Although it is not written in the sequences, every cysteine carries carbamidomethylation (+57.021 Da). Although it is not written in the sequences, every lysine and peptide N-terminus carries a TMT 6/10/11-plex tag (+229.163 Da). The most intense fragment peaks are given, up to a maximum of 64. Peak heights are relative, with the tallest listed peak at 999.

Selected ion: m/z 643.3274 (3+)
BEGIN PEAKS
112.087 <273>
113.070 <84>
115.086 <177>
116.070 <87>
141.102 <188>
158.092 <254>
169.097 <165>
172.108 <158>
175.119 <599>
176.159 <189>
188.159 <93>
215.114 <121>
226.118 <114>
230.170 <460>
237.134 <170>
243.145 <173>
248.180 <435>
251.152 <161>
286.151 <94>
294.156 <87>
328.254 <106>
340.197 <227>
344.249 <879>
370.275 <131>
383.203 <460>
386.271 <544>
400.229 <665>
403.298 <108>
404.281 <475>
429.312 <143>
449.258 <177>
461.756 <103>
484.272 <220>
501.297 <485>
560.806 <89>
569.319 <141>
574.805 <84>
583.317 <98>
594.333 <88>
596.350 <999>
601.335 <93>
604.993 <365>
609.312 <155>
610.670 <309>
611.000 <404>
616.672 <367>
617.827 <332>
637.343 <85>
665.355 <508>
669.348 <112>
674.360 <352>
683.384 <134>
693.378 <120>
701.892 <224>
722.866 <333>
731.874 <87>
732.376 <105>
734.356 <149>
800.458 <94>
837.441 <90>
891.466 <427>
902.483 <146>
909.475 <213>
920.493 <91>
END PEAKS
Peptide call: RDAGGPRPES[+79.9663]PVPAGR
Match confidence: 99%
PTMs: phosphorylation on S10; Elemental formula: C75[13C]4H132N26[15N]O27P; Calculated mass: 1926.9628 Da; Precursor error: -1.3 ppm; Matched intensity: 55%; Cleavages seen: 6 of 15; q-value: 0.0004; Protein: Phosphatidylserine synthase 2 (PTDSS2, Q9BVG9); Taxon: Homo sapiens; Order not fixed by the main ion series: A3-E9, P11-V12, P13-G15
Annotated peaks: immonium R-NH3 112.087; PA-CO internal 141.102; y1-NH3 158.092; PA internal 169.097; y1 175.119; y2-NH3 215.114; PAG internal 226.118; intact tag 230.170; b2^2+ 251.152; y3-NH3 286.151; y4-NH3 383.203; b1 386.271; y4 400.229; b7-NH3^2+ 461.756; b2-NH3 484.272; b2 501.297; b9-NH3^2+ 574.805; b9^2+ 583.317; y6 596.350; precursor-H3PO4^3+ 610.670; precursor-H3PO4^3+ 13C 611.000; b10-H3PO4^2+ 617.827; y14-H3PO4^2+ 665.355; b5-NH3 669.348; y15-H3PO4^2+ 722.866; y9-H3PO4 891.466

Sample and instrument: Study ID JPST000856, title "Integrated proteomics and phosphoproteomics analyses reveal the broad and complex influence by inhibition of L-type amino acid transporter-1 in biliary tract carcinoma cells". The sample material stems from Homo sapiens. The sample: strain: KKU-213; material: biliary tract cancer cells; extract: IMAC phosphopeptide enrichment. Protease for the digest: trypsin. Instrument used: Q Exactive.